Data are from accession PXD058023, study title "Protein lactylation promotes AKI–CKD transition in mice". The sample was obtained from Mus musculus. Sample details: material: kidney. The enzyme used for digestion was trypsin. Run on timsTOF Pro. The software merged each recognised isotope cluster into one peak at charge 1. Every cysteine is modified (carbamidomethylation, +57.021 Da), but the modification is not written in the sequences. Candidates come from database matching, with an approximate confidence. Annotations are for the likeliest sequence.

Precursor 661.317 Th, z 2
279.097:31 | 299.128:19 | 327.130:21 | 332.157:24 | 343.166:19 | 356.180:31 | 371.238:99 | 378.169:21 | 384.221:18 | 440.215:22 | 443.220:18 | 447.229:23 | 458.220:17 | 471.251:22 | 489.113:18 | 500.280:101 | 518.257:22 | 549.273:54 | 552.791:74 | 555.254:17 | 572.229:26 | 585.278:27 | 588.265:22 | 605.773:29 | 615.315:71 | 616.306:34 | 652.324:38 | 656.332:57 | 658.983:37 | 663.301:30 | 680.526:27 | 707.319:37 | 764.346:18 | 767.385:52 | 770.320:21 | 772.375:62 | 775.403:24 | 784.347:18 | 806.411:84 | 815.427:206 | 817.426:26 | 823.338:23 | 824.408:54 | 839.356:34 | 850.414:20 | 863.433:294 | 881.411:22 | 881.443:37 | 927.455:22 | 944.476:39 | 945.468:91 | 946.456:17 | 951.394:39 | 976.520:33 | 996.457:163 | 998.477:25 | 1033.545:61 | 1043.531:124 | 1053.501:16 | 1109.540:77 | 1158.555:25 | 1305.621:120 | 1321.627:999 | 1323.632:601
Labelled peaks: 371.24 = y3+ +PVR | 500.28 = y4+ +E | 615.32 = y5+ +D | 815.43 = y6+ +K(+72.02) | 944.48 = y7+ +E | 1043.53 = y8+ +V | 1158.56 = y9+ +D | 279.10 = b2+ +YD | 378.17 = b3+ +V | 707.32 = b5+ +EK(+72.02) | 951.39 = b7+ +DE | 927.46 = y7-NH3+ | 652.32 = precursor-H2O++ | 1321.63 = precursor+
Best match: YDVEK(+72.02)DEPVR, 0.90
Modifications: lactylation on K5 | Molecular formula: C57H88N14O22 | Explained intensity: 41% | Protein's organism: Mus musculus | Precursor neutral mass: 1320.619 Da